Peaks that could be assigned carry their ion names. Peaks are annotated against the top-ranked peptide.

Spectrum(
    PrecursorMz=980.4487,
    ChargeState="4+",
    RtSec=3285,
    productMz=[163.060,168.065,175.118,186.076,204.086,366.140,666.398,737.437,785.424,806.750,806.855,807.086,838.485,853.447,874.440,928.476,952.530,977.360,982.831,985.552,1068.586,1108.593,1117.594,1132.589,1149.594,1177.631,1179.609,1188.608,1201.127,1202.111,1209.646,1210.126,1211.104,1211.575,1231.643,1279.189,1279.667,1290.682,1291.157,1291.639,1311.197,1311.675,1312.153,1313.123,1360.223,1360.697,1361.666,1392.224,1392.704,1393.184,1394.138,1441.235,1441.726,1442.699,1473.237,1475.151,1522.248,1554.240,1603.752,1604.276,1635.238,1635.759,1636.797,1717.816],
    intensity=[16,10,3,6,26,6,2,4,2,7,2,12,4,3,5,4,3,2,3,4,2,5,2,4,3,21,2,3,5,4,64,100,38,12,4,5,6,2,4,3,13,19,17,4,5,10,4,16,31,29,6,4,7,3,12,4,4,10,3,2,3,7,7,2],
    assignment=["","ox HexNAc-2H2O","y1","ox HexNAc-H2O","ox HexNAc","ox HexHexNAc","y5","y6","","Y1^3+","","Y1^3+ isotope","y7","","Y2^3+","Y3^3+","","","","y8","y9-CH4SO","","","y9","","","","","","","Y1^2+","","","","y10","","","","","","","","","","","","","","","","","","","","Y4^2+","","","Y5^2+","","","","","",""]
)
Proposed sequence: APPRN(HexNAc2Hex8)YSVVVM(ox)FTALQLHR as its M+1 isotope
Confidence in the match: probable
Formula: C164H265N31O76S
Theoretical neutral mass: 3916.7545 Da
Intensity explained: 30%
Protein: Dolichyl-diphosphooligosaccharide--protein glycosyltransferase subunit MAGT1 (Magt1, Q9CQY5)
Location: 67-85
Organism: Mus musculus
Observed mass: 3917.766 Da (M+1 peak)

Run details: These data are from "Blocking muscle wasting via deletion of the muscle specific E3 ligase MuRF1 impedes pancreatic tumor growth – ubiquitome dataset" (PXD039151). The sample derives from Mus musculus. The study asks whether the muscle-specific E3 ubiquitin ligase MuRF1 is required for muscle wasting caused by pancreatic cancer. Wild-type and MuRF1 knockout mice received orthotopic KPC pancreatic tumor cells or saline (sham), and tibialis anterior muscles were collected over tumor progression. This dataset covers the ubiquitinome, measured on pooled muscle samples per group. Experimental condition: material: tibialis anterior muscle (pooled); extract: diGly (K-ε-GG) ubiquitin remnant peptide enrichment. Protease for the digest: trypsin. Peptides were fragmented with HCD and the spectra were recorded on Orbitrap Fusion Lumos.